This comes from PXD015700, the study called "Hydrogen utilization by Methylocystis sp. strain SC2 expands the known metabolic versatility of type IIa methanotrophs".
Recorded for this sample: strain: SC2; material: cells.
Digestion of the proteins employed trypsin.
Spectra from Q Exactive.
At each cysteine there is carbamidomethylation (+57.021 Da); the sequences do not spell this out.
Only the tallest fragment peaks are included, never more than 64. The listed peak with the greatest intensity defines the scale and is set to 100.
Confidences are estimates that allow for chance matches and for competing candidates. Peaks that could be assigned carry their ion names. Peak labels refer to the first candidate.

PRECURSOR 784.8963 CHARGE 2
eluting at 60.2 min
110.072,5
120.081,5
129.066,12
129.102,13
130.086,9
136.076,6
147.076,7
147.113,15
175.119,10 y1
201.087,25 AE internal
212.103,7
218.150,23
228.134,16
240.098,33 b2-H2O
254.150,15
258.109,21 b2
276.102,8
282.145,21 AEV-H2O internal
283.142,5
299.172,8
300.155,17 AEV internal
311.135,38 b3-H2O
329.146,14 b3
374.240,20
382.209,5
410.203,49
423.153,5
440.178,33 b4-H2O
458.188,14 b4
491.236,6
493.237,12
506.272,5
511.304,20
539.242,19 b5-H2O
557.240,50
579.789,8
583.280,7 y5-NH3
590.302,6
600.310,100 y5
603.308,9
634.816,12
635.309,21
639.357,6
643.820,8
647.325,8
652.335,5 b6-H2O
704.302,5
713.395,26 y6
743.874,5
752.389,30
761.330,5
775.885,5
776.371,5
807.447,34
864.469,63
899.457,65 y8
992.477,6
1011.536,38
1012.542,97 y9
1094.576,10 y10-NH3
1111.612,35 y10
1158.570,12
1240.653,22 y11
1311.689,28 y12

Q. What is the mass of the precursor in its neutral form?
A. The neutral mass is 1567.778 Da, from (m/z − 1.00728) × 2.

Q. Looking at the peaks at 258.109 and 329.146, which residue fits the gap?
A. Here the gap is 71.037, a match for alanine (A) with its residue mass of 71.037.

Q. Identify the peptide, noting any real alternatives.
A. EQAEVLDALPAQER 0.99